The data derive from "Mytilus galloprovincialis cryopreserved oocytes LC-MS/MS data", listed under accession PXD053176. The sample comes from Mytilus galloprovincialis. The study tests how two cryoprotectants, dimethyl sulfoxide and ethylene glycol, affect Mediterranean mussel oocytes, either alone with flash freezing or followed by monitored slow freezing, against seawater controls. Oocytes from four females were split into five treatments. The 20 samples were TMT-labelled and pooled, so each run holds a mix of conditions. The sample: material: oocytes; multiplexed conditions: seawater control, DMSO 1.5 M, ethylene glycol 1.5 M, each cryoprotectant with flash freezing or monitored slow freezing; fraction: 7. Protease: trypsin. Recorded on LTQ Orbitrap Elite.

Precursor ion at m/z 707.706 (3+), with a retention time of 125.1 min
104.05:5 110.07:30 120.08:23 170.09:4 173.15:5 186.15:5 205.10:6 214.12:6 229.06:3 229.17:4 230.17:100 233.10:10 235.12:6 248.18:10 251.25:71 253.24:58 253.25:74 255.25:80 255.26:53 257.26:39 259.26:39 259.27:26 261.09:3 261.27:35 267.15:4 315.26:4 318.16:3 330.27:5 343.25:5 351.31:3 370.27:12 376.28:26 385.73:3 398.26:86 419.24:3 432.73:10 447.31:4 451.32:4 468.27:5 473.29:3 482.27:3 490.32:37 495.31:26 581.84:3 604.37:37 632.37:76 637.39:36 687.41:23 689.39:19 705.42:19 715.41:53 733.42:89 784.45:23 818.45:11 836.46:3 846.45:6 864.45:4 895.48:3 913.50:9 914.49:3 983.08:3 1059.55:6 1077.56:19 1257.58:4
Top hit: [+229.1629]-PAPHTMVNMEFFNK[+229.1629]
Chance of being right: 99%
Lower-ranked matches: n/a
Modifications: a TMT 6/10/11-plex tag on the N-terminus and a TMT 6/10/11-plex tag on K14; Share of listed intensity explained: 55%; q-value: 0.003; Protein: Lysophosphatidic acid phosphatase type 6 (MGAL_10B025704, A0A8B6HA94); Location: 5-18; Species: Mytilus galloprovincialis; Observed mass: 2120.096 Da
Fragment annotation:
104.05,imm. M
110.07,imm. H
120.08,imm. F
205.10,TM-CO internal
214.12,VN internal
230.17,whole tag
233.10,TM internal
235.12,PH internal
261.09,ME internal
370.27,a2
376.28,y1
398.26,b2
432.73,b6^2+
473.29,y2-NH3
482.27,b7^2+
490.32,y2
495.31,b3
604.37,a4
632.37,b4
637.39,y3
705.42,a5
715.41,b5-H2O
733.42,b5
784.45,y4
836.46,a6
846.45,b6-H2O
864.45,b6
913.50,y5
1059.55,b8-H2O
1077.56,b8